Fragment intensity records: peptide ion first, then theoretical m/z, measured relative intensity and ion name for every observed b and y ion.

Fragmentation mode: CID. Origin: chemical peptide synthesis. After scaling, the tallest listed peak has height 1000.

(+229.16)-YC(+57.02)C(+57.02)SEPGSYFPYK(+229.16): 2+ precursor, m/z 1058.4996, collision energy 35
    376.276 180 [y1]
    393.234 50 [b1]
    539.339 50 [y2]
    553.264 70 [b2]
    636.392 840 [y3]
    713.295 70 [b3]
    782.371 20 [y11(2+)]
    783.460 330 [y4]
    800.327 140 [b4]
    929.369 1000 [b5]
    946.524 110 [y5]
    1026.422 70 [b6]
    1033.556 60 [y6]
    1083.444 50 [b7]
    1090.577 40 [y7]
    1170.476 130 [b8]
    1187.630 930 [y8]
    1316.672 100 [y9]
    1333.539 220 [b9]
    1403.704 80 [y10]
    1480.607 480 [b10]
    1563.735 50 [y11]
    1723.766 80 [y12]
    1740.724 70 [b12]

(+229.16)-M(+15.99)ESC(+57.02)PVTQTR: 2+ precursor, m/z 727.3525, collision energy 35
    276.167 60 [y2]
    377.206 130 [b1]
    404.225 110 [y3]
    431.216 10 [y7(2+)]
    505.273 260 [y4]
    506.248 300 [b2]
    593.280 130 [b3]
    604.341 70 [y5]
    701.394 1000 [y6]
    753.311 390 [b4]
    850.364 10 [b5]
    861.425 400 [y7]
    948.457 990 [y8]
    949.432 780 [b6]
    1050.480 100 [b7]
    1077.499 430 [y9]
    1178.538 90 [b8]
    1279.586 100 [b9]

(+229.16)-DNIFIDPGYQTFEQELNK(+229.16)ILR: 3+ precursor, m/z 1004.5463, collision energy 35
    345.197 31 [b1]
    459.240 42 [b2]
    493.340 21 [y6(2+)]
    572.324 73 [b3]
    621.890 52 [y8(2+)]
    719.393 83 [b4]
    758.545 21 [y4]
    759.946 21 [y10(2+)]
    810.470 31 [y11(2+)]
    832.477 104 [b5]
    872.588 31 [y5]
    874.499 31 [y12(2+)]
    947.504 958 [b6]
    956.031 21 [y13(2+)]
    984.541 21 [y14(2+)]
    985.672 42 [y6]
    1033.068 1000 [y15(2+)]
    1090.581 42 [y16(2+)]
    1101.578 21 [b8]
    1114.715 21 [y7]
    1147.123 21 [y17(2+)]
    1220.657 83 [y18(2+)]
    1242.773 42 [y8]
    1264.641 21 [b9]
    1277.199 21 [y19(2+)]
    1306.176 10 [b18(2+)]
    1334.221 62 [y20(2+)]
    1362.718 31 [b19(2+)]
    1371.816 42 [y9]
    1392.700 21 [b10]
    1419.260 73 [b20(2+)]
    1518.884 31 [y10]
    1619.932 31 [y11]
    1911.054 10 [y13]

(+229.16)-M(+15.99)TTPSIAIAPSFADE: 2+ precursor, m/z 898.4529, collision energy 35
    481.193 10 [y4]
    579.301 70 [b3]
    665.278 920 [y6]
    676.354 10 [b4]
    736.315 880 [y7]
    763.386 20 [b5]
    849.399 80 [y8]
    876.470 220 [b6]
    920.436 200 [y9]
    947.507 90 [b7]
    1033.520 20 [y10]
    1060.591 950 [b8]
    1131.628 1000 [b9]
    1217.605 70 [y12]
    1315.713 10 [b11]

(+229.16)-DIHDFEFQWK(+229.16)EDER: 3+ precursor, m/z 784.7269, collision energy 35
    304.162 180 [y2]
    345.197 50 [b1]
    355.687 20 [b4(2+)]
    429.221 10 [b5(2+)]
    458.281 40 [b2]
    493.743 40 [b6(2+)]
    567.277 20 [b7(2+)]
    595.340 30 [b3]
    631.306 20 [b8(2+)]
    683.851 100 [y8(2+)]
    710.367 220 [b4]
    748.373 40 [y9(2+)]
    821.907 290 [y10(2+)]
    857.435 20 [b5]
    879.420 20 [y11(2+)]
    902.975 40 [b10(2+)]
    947.950 30 [y12(2+)]
    967.496 60 [b11(2+)]
    986.478 40 [b6]
    1004.492 70 [y13(2+)]
    1025.010 1000 [b12(2+)]
    1089.531 90 [b13(2+)]
    1091.568 30 [y6]
    1133.547 10 [b7]
    1261.605 10 [b8]

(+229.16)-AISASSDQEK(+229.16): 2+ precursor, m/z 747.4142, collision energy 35
    301.207 380 [b1]
    376.276 330 [y1]
    414.291 310 [b2]
    501.323 240 [b3]
    505.318 110 [y2]
    572.361 190 [b4]
    597.314 30 [y9(2+)]
    633.377 1000 [y3]
    659.393 130 [b5]
    835.436 150 [y5]
    861.452 940 [b7]
    922.468 290 [y6]
    989.510 70 [b8]
    993.505 220 [y7]
    1080.537 550 [y8]
    1118.553 190 [b9]
    1193.621 250 [y9]

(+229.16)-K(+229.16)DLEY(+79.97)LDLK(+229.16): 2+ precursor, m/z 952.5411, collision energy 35
    359.239 20 [y4(2+)]
    376.276 190 [y1]
    472.794 20 [b4(2+)]
    489.360 1000 [y2]
    545.275 10 [y6(2+)]
    587.428 290 [b1]
    601.817 10 [y7(2+)]
    604.387 130 [y3]
    650.851 10 [b6(2+)]
    659.331 40 [y8(2+)]
    702.455 800 [b2]
    708.365 80 [b7(2+)]
    717.471 80 [y4]
    764.907 80 [b8(2+)]
    815.539 120 [b3]
    944.582 70 [b4]
    960.500 60 [y5]
    1089.543 40 [y6]
    1187.611 60 [b5]
    1202.627 590 [y7]
    1300.695 100 [b6]
    1317.654 360 [y8]
    1415.722 900 [b7]
    1528.806 120 [b8]

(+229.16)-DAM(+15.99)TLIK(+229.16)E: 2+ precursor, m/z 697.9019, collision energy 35
    345.197 411 [b1]
    416.234 151 [b2]
    490.288 41 [y6(2+)]
    505.318 343 [y2]
    525.807 27 [y7(2+)]
    563.270 68 [b3]
    618.402 288 [y3]
    624.375 1000 [b7(2+)]
    664.317 123 [b4]
    731.486 178 [y4]
    777.401 96 [b5]
    832.534 192 [y5]
    890.485 205 [b6]
    979.570 68 [y6]
    1050.607 178 [y7]

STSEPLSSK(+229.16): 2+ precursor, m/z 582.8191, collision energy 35
    189.087 30 [b2]
    376.276 190 [y1]
    380.742 630 [y5(2+)]
    405.162 230 [b4]
    445.263 60 [y6(2+)]
    463.308 260 [y2]
    488.779 160 [y7(2+)]
    502.214 20 [b5]
    539.303 50 [y8(2+)]
    550.340 320 [y3]
    615.298 100 [b6]
    663.424 50 [y4]
    702.330 110 [b7]
    760.477 1000 [y5]
    789.362 70 [b8]
    889.519 20 [y6]
    976.551 30 [y7]